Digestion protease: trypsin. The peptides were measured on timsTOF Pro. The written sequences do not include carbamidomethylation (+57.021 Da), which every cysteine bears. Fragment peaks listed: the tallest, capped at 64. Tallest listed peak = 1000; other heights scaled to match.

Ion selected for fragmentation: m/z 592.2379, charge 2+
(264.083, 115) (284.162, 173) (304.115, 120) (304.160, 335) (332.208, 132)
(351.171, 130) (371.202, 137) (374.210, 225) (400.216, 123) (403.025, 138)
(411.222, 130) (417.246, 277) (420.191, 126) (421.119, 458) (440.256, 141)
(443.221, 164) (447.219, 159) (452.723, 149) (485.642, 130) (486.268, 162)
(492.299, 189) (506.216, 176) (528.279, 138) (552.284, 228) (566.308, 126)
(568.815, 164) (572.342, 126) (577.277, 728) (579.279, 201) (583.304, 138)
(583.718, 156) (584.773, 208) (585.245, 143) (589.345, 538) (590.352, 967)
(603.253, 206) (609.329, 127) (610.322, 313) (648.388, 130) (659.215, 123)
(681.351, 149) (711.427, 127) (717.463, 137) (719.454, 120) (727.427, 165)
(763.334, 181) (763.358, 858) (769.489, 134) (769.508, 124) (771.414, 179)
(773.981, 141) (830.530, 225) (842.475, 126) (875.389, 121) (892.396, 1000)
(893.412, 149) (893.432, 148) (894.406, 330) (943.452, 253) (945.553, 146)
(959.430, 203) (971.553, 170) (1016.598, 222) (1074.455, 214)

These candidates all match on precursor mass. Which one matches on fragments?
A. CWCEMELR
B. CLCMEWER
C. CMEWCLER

Final answer: C, CMEWCLER. Matched b and y ions stand at 1 for A, 1 for B and 6 for C.

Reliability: secure
Labelled peaks: a(2) (264.083), y(2) (304.160), y(3)-NH3 (400.216), y(3) (417.246), b(3) (421.119), y(4) (577.277), precursor-NH3^2+ (583.718), y(5) (763.358), y(6) (892.396)